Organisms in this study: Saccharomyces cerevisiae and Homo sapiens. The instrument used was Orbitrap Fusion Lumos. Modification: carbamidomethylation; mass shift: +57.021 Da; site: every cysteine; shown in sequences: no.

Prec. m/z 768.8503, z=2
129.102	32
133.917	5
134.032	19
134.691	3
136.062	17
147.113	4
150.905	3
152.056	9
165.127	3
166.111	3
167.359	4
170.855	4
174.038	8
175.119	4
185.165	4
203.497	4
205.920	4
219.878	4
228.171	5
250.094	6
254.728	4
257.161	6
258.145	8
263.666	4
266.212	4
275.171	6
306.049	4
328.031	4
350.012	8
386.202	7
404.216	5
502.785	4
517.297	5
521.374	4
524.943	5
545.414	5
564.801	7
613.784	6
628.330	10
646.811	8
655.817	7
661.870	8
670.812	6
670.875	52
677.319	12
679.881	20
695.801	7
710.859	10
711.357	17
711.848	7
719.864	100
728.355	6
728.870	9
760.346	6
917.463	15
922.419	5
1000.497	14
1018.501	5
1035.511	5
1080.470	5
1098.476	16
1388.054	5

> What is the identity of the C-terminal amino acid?
Lysine, K.

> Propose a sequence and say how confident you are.
LVKT(+79.97)HS(+79.97)GHLEQK, 99%

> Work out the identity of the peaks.
mz,ion
129.102,y1-H2O
147.113,y1
185.165,a2
257.161,y2-H2O
258.145,y2-NH3
275.171,y2
386.202,y3-H2O
404.216,y3
517.297,y4
613.784,y10-H3PO4^2
646.811,b11-H3PO4^2
695.801,b11^2
719.864,prec-H3PO4^2
728.355,b6-H3PO4
760.346,prec-NH3^2
917.463,y8-H3PO4
922.419,b8-H3PO4
1035.511,b9-H3PO4
1098.476,y9-H3PO4

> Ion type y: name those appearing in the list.
y1, y2, y3 and y4.